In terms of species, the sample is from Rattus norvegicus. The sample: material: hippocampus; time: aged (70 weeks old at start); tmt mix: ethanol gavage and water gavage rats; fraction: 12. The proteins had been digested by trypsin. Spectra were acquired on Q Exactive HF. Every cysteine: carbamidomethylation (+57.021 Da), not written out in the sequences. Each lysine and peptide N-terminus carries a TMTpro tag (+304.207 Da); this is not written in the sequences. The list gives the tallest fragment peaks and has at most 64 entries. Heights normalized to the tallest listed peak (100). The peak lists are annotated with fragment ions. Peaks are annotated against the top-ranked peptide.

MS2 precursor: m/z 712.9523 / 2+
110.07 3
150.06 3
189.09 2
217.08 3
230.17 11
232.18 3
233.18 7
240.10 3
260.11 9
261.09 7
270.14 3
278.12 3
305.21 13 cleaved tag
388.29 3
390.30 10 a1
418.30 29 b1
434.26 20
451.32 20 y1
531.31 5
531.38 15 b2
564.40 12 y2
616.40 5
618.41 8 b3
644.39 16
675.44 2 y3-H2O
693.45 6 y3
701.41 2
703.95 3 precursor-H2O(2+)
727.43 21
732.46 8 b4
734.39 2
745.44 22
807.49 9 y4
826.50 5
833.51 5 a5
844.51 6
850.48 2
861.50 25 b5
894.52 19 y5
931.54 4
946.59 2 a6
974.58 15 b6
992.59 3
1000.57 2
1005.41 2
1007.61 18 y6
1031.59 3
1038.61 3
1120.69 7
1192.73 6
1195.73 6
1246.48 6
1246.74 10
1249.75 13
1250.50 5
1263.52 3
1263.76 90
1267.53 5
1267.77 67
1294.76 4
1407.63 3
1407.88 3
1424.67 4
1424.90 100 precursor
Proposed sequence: LLSNELK (high, 90%); or ILSNELK (very low, 10%)
Leucine and isoleucine cannot be told apart here.
PTMs: only the fixed ones
Theoretical neutral mass: 1423.8896 Da
Mass error: +0.3 ppm
Matched intensity: 44%
Backbone bonds with an ion: 6 of 6
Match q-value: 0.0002
Residues the ladder does not order: none